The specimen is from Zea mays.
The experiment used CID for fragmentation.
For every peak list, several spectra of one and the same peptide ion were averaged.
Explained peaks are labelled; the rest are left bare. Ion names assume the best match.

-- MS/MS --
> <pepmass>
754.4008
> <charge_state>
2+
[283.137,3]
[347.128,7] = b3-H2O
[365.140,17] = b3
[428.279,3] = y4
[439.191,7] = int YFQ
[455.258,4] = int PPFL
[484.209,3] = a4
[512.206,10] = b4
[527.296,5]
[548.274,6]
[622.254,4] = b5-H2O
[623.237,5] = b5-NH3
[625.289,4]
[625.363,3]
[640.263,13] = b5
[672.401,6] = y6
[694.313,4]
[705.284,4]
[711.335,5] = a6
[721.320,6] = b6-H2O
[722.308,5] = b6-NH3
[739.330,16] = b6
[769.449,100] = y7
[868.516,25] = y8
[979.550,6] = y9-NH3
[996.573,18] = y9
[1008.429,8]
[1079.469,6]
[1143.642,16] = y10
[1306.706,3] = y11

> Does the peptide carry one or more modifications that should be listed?
No reportable modification.

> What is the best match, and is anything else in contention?
NSYFQVPPFLAPK
Estimated confidence: 0.99

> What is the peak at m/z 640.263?
You are looking at b5 at m/z 640.263, which corresponds to the first 5 residues (NSYFQ), charge 1+.

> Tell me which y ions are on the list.
y4, y6, y7, y8, y9, y10 and y11.

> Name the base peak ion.
m/z 769.449: y7, the last 7 residues (PPFLAPK), charge 1+.